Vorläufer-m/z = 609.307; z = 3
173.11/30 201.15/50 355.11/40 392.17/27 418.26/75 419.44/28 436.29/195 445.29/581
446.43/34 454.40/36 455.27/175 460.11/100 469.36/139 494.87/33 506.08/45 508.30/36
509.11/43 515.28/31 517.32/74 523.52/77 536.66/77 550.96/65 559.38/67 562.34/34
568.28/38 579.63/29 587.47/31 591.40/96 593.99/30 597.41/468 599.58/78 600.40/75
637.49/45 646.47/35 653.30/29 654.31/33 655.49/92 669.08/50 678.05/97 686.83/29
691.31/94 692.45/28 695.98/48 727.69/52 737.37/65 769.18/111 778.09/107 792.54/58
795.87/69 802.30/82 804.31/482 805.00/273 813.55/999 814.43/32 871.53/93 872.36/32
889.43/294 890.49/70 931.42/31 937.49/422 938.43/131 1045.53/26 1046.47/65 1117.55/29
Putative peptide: TVATVDHNVPTSSVQDR
Reliability: firm
Alternative assignments: none
Calculated mass: 1824.8966 Da
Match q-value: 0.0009
Order not fixed by the main ion series: T1-V2, T4-V5, D6-N8, D16-R17
Marked peaks: 173.11 -> a2 | 201.15 -> b2 | 355.11 -> b4-H2O | 418.26 -> y3 | 419.44 -> y3 13C | 436.29 -> y8-H2O^2+ | 445.29 -> y8^2+ | 455.27 -> b5-NH3 | 460.11 -> b9-H2O^2+ | 469.36 -> b9^2+ | 494.87 -> y9^2+ | 517.32 -> y4 | 568.28 -> b11^2+ | 655.49 -> b13^2+ | 678.05 -> y12^2+ | 691.31 -> y6 | 692.45 -> y6 13C | 769.18 -> b15^2+ | 778.09 -> y14^2+ | 792.54 -> y7 | 804.31 -> y15-H2O^2+ | 813.55 -> y15^2+ | 889.43 -> y8 | 890.49 -> y8 13C | 937.49 -> b9 | 938.43 -> b9 13C | 1117.55 -> b11-H2O

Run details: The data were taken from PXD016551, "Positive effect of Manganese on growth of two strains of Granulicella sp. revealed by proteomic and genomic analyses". The origin of the sample is Granulicella sp. Conditions of this sample: strain: WH15; genome: CP042596; material: cells (cytosolic protein extract); time: day 4 of growth; medium: PSYL5 medium. Protease for the digest: trypsin. Fragmentation was carried out by CID, with LTQ Orbitrap Velos as the instrument. Expect fragment mass errors of up to 0.5 m/z.